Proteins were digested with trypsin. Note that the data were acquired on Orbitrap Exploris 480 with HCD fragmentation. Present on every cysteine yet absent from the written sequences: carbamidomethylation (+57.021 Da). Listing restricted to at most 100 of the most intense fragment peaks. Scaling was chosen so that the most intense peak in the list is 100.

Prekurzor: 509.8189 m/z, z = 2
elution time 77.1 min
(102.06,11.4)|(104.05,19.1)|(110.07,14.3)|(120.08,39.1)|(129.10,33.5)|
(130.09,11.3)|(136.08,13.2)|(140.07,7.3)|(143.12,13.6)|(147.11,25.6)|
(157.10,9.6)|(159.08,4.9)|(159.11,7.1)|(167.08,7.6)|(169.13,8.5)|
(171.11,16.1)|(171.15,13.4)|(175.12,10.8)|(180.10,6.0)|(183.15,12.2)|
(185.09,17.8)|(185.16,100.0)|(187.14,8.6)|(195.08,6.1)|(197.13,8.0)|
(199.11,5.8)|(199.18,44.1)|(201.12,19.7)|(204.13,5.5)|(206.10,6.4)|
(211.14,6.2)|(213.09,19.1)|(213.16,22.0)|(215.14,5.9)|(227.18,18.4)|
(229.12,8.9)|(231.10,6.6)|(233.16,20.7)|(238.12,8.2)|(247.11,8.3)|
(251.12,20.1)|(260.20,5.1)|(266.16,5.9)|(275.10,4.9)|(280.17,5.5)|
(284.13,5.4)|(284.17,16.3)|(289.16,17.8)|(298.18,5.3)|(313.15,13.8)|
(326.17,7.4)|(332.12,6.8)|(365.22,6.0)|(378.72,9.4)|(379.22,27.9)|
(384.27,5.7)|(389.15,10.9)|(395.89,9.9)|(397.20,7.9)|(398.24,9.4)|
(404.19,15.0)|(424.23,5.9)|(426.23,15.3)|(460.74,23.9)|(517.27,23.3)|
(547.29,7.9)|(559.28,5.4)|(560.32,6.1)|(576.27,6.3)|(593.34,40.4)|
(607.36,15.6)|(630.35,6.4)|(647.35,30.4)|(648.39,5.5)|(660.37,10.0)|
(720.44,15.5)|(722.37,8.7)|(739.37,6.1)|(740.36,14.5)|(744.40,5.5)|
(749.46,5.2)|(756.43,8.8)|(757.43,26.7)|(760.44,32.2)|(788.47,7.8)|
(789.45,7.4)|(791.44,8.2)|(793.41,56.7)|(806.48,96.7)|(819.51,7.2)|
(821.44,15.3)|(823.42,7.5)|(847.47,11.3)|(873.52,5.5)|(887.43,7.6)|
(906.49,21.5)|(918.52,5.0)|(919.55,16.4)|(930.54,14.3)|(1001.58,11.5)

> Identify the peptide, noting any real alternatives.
{"VIGTFQLLK": "near certain, 99%"}

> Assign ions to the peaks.
120.08 imm F
129.10 y1-H2O
130.09 y1-NH3
147.11 y1
185.16 a2
213.16 b2
260.20 y2
749.46 y6
788.47 y7-H2O
789.45 y7-NH3
806.48 y7
Likely also present: ETLPSAGIISYLHK (3+, m/z 510.28): b2 231.10, y2 284.17, y4 560.32, y5 647.35, y6 760.44, y7 873.52, y8 930.54, y9 1001.58